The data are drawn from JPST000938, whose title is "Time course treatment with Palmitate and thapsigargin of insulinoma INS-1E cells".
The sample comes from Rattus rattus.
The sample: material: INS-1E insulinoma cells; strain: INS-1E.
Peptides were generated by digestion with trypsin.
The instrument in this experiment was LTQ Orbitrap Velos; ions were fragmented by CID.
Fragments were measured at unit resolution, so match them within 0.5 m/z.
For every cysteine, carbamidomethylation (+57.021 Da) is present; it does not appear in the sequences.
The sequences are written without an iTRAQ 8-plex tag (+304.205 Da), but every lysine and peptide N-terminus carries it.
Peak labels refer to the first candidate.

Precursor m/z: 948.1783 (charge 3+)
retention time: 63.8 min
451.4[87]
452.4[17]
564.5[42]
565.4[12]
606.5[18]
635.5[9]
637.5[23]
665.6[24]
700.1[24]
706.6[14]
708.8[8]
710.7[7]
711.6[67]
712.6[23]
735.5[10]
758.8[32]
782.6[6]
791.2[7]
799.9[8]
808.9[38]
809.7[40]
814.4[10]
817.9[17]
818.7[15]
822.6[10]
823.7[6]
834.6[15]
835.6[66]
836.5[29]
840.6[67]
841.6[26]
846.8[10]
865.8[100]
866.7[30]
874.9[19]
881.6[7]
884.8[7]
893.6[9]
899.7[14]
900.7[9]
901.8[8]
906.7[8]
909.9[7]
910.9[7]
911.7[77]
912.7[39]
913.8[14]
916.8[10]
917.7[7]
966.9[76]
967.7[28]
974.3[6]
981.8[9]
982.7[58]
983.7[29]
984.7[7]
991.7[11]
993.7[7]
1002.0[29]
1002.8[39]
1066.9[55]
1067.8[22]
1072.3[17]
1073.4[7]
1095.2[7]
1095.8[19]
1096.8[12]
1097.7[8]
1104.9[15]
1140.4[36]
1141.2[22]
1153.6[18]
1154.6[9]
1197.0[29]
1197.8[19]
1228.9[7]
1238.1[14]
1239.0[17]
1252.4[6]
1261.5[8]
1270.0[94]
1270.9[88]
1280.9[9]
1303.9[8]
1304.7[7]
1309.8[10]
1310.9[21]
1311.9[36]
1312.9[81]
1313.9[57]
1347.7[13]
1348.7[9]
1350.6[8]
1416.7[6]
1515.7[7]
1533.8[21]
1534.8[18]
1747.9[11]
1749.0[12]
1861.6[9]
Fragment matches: 451.4 y1, 452.4 y1 13C, 564.5 y2, 565.4 y2 13C, 635.5 b3, 665.6 b11-H2O 2+, 706.6 b4, 711.6 y3, 712.6 y3 13C, 758.8 b13-H2O 2+, 808.9 b14-H2O 2+, 817.9 b14 2+, 822.6 y4-H2O, 835.6 b5, 836.5 b5 13C, 840.6 y4, 841.6 y4 13C, 865.8 b15-H2O 2+, 893.6 y5-H2O, 911.7 y5, 912.7 y5 13C, 966.9 b17 2+, 982.7 y6, 983.7 y6 13C, 991.7 b7, 1002.0 b18 2+, 1066.9 b19 2+, 1095.8 y7, 1096.8 y7 13C, 1104.9 y19 2+, 1140.4 b20 2+, 1197.0 b21 2+, 1309.8 y9, 1347.7 b11, 1348.7 b11 13C, 1416.7 b12-H2O, 1533.8 b13, 1534.8 b13 13C, 1747.9 b15, 1749.0 b15 13C
Candidate peptides: {"SQDAEVGDGT[Dehydrated]TSVTLLAAEFLK": "very low", "SQDAEVGDGTT[Dehydrated]SVTLLAAEFLK": "very low", "SQDAEVGD[Dehydrated]GTTSVTLLAAEFLK": "very low", "SQDAEVGDGTTS[Dehydrated]VTLLAAEFLK": "very low"}
Same sequence; the site is what is uncertain.